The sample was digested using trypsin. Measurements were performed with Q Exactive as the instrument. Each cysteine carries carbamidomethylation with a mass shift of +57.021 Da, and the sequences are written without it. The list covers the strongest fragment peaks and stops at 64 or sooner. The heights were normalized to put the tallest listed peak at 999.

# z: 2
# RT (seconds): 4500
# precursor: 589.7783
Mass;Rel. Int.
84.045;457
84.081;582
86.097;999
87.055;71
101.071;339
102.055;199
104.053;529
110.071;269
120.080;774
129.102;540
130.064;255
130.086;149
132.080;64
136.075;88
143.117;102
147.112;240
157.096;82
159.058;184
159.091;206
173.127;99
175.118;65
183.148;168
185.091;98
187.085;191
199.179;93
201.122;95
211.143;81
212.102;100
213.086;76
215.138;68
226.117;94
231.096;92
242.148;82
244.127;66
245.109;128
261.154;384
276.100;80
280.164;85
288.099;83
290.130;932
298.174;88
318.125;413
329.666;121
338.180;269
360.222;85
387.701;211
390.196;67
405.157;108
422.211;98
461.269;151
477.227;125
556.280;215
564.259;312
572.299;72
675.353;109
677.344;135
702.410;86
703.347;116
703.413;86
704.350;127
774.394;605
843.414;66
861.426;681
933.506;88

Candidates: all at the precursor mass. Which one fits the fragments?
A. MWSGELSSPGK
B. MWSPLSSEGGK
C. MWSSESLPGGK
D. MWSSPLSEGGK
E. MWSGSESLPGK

Option B, MWSPLSSEGGK.

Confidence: 0.99
Assignments: imm(L/I) (86.097) | a(2) (290.130) | y(9) (861.426) | y(8) (774.394) | imm(K-NH3) (84.081) | y(1)-H2O (129.102) | imm(M) (104.053) | imm(E-H2O) (84.045) | b(2) (318.125) | y(3) (261.154) | y(6) (564.259) | y(1) (147.112) | y(8) 2+ (387.701) | imm(W) (159.091) | imm(E) (102.055) | PL-CO internal (183.148) | y(1)-NH3 (130.086) | y(7) (677.344) | y(5) (477.227) | b(3) (405.157) | LS-CO internal (173.127) | y(9)-H2O 2+ (422.211) | SP internal (185.091) | LS internal (201.122) | SPL internal (298.174) | SPL-H2O internal (280.164) | SP-CO internal (157.096) | PL internal (211.143) | y(4) (390.196) | y(3)-NH3 (244.127) | y(9)-H2O (843.414)